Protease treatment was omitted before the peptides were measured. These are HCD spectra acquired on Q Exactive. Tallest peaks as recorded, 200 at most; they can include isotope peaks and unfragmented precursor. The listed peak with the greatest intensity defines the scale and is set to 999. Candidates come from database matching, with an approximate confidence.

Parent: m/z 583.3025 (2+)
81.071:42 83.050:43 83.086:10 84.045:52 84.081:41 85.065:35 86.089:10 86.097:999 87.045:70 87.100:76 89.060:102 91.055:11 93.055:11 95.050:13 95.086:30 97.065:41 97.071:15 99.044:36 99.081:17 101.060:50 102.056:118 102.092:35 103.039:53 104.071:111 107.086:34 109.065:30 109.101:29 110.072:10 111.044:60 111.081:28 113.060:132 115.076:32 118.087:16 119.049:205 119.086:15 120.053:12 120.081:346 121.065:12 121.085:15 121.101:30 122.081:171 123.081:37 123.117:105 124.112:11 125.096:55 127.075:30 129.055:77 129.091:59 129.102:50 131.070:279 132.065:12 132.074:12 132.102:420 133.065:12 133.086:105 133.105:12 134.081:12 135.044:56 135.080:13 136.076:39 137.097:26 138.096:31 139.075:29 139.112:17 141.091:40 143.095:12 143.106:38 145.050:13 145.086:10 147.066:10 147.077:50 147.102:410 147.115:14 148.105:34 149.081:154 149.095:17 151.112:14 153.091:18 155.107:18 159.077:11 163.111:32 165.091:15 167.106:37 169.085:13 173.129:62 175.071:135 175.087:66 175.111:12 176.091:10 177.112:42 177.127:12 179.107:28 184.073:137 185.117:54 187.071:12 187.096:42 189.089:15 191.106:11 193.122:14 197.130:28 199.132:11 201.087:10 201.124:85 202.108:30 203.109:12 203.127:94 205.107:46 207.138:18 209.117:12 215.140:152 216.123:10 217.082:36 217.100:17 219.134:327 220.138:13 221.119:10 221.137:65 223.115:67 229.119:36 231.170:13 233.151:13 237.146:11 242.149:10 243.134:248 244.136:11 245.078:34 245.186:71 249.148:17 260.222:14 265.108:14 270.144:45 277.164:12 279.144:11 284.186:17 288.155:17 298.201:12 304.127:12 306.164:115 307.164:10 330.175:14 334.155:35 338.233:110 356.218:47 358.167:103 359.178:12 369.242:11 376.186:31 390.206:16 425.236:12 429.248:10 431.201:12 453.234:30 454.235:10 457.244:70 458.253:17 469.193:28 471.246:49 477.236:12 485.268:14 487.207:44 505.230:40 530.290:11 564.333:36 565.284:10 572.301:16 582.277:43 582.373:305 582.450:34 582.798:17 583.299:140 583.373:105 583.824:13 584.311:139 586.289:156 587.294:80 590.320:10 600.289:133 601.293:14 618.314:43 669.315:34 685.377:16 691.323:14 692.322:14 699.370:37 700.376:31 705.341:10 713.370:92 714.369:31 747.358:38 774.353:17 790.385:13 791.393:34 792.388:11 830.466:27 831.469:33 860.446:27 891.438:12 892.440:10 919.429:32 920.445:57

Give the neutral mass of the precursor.
With 1.00728 as the proton mass, (m/z − 1.00728) × 2 = 1164.590 Da.

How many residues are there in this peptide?
A total of 10 residues.

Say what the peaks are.
y1 +L 132.102, y2 +S 219.134, y3 +S 306.164, y4 +F 453.234, b2 +LE 243.134, b3 +I 356.218, b5 +ED 600.289, b6 +L 713.370, b7 +F 860.446, y2-H2O 201.124, y3-H2O 288.155, a2 215.140, a6 685.377, prec(2+) 583.299, int. DLF 376.186, int. IEDL 471.246, int. EIED 487.207, int. EDLF 505.230, imm. E-H2O 84.045, imm. L/I 86.097, imm. E 102.056, imm. F 120.081, imm. L/I isotope 87.100, imm. F isotope 121.085, y1 isotope 133.105, y2 isotope 220.138, b2 isotope 244.136, y4 isotope 454.235, b5 isotope 601.293, b6 isotope 714.369

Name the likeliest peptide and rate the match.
{"LEIEDLFSSL": "high"}

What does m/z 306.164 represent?
The signal at m/z 306.164 corresponds to y3, namely the last 3 residues (SSL), charge 1+.

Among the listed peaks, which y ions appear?
y1, y2, y3 and y4.

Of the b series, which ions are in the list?
b2, b3, b5, b6 and b7.